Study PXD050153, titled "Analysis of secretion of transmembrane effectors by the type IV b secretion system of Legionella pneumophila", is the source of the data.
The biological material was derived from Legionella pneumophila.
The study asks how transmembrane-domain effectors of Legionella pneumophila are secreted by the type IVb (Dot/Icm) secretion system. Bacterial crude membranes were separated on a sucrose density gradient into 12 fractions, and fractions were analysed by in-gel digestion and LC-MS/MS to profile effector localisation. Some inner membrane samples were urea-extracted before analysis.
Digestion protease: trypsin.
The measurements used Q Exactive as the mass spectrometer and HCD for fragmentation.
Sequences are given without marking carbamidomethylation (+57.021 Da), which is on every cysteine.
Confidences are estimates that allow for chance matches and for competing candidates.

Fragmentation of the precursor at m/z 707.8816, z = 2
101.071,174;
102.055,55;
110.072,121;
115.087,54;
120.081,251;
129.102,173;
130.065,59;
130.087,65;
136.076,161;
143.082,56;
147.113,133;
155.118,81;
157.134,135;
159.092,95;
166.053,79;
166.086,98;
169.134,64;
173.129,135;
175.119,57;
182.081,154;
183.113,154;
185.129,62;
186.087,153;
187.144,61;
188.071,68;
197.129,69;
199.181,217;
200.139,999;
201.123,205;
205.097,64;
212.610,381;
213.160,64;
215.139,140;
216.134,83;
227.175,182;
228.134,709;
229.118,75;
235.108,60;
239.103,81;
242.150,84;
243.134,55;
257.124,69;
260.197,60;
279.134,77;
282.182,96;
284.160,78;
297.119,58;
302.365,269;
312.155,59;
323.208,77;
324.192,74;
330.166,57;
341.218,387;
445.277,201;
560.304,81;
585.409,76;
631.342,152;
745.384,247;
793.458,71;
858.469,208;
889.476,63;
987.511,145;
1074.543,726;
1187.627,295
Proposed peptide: NLLSELNADGQLK 0.99
Modified residues: none
Formula: C60H103N17O22
Mass error: +1.6 ppm
Matched intensity: 65%
Cleavages seen: 10 of 12
Observed mass: 1413.749 Da
Peak assignments:
imm(Q): 101.071
imm(E): 102.055
y1-H2O: 129.102
y1-NH3: 130.087
y1: 147.113
LS-CO internal: 173.129
LS-H2O internal: 183.113
NA internal: 186.087
LL-CO internal: 199.181
a2: 200.139
LS internal: 201.123
EL-CO internal: 215.139
LL internal: 227.175
b2: 228.134
QL internal: 242.150
EL internal: 243.134
y2: 260.197
LSE-H2O internal: 312.155
b3-H2O: 323.208
b3-NH3: 324.192
LSE internal: 330.166
b3: 341.218
y4: 445.277
y5: 560.304
y6: 631.342
y7: 745.384
y8: 858.469
y9: 987.511
y10: 1074.543
y11: 1187.627